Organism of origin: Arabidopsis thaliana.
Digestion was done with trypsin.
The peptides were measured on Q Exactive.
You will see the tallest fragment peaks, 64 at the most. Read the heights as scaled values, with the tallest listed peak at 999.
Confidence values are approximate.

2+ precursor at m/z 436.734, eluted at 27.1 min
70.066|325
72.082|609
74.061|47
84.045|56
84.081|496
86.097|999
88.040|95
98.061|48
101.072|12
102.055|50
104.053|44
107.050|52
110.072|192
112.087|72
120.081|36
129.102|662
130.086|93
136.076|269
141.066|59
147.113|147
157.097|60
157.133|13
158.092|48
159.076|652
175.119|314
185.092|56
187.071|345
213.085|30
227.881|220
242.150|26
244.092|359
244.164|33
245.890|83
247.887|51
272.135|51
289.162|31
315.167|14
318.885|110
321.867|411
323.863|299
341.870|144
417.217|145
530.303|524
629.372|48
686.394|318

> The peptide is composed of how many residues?
It contains 8 residues.

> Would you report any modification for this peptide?
No, there is none to report.

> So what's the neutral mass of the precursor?
Multiplying (m/z − 1.00728) by 2 gives a neutral mass of 871.453 Da.

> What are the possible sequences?
DAGVLQNR (confidence 99%)

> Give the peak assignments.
{"175.119": "y1", "289.162": "y2", "417.217": "y3", "530.303": "y4", "629.372": "y5", "686.394": "y6", "187.071": "b2", "244.092": "b3", "158.092": "y1-17", "272.135": "y2-17", "88.040": "a1", "159.076": "a2", "129.102": "internal GV-28", "157.097": "internal GV", "242.150": "internal LQ", "72.082": "V immonium", "84.045": "Q-17 immonium", "86.097": "L/I immonium", "101.072": "Q immonium", "112.087": "R-17 immonium"}

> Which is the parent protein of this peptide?
Squalene synthase 1 (SQS1, P53799), residues 371 to 378 (not unique: other genes encoding it, 1).